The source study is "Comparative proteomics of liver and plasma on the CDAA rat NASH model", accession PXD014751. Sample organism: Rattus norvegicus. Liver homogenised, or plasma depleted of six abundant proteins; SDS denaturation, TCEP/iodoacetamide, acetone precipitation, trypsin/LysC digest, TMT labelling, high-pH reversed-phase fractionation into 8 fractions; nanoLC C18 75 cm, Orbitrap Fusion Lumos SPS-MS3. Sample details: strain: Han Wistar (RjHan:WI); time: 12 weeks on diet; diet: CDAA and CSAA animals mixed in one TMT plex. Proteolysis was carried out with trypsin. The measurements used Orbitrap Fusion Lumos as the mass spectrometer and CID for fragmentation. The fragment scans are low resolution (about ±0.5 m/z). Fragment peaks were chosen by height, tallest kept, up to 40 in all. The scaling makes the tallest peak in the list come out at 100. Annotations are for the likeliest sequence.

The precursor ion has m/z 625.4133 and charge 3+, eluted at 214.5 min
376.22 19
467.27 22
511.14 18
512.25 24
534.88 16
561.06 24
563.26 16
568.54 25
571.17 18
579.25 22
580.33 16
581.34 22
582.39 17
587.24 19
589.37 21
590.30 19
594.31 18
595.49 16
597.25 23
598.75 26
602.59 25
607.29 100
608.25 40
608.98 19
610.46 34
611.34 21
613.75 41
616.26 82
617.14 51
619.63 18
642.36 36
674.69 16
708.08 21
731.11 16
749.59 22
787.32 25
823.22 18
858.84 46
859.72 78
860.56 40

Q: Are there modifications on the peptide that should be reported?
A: Yes. Present: a TMT 6/10/11-plex tag on the N-terminus, a TMT 6/10/11-plex tag on K10 and a TMT 6/10/11-plex tag on K11.

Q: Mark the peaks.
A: y1+ at 376.22 | y5++ at 511.14 | y8++ at 674.69 | y9++ at 731.11 | b4+ at 642.36 | parent-H2O+++ at 619.63

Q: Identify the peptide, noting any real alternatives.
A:
1) [+229.1629]-ALLDIVSSLK[+229.1629]K[+229.1629], probability 99%

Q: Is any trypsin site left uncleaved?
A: Missed sites: 1, after K10.

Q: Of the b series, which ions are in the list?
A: b4.

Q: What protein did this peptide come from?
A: Acyl-CoA 6-desaturase (Fads2, Q9Z122), residues 422 to 432.

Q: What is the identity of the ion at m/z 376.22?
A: m/z 376.22 is labelled y1+, which refers to the last residue (K), charge 1+.